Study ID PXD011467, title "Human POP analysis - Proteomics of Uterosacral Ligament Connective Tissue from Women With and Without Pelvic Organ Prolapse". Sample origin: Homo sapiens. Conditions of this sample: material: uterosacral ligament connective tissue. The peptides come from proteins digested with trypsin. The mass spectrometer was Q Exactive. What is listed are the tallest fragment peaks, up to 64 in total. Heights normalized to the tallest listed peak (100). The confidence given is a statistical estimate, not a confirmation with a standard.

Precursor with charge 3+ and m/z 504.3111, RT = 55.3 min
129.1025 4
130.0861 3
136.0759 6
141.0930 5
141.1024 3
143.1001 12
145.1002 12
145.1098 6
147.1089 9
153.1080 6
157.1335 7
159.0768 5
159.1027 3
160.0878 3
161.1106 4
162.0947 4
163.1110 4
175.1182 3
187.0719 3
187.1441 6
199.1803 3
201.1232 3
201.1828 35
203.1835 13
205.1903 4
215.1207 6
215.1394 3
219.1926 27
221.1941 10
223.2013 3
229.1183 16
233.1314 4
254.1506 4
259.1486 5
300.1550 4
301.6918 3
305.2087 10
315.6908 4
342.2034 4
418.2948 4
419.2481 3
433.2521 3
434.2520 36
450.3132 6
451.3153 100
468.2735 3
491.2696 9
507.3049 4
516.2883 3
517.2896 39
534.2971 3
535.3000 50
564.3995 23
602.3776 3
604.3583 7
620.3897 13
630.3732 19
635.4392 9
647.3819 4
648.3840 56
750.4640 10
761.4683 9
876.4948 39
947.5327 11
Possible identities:
  [+304.2054]-ETLLDAIK[+304.2054]: 0.99
Molecular formula: C54[13C]14H119N15[15N]2O20
Error: -7.5 ppm
Intensity explained: 64%
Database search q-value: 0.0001
Species: Homo sapiens
Precursor neutral mass: 1509.911 Da
Stretches of unproven order: none
Peak identities:
m/z 159.0768: int(DA-CO)
m/z 187.0719: int(DA)
m/z 187.1441: int(TL-CO)
m/z 201.1232: int(LD-CO)
m/z 215.1394: int(TL)
m/z 229.1183: int(LD)
m/z 300.1550: int(LDA)
m/z 305.2087: intact tag
m/z 342.2034: int(LLD)
m/z 434.2520: b1
m/z 451.3153: y1
m/z 507.3049: a2
m/z 517.2896: b2-H2O
m/z 535.3000: b2
m/z 564.3995: y2
m/z 620.3897: a3
m/z 630.3732: b3-H2O
m/z 635.4392: y3
m/z 648.3840: b3
m/z 750.4640: y4
m/z 761.4683: b4
m/z 876.4948: b5
m/z 947.5327: b6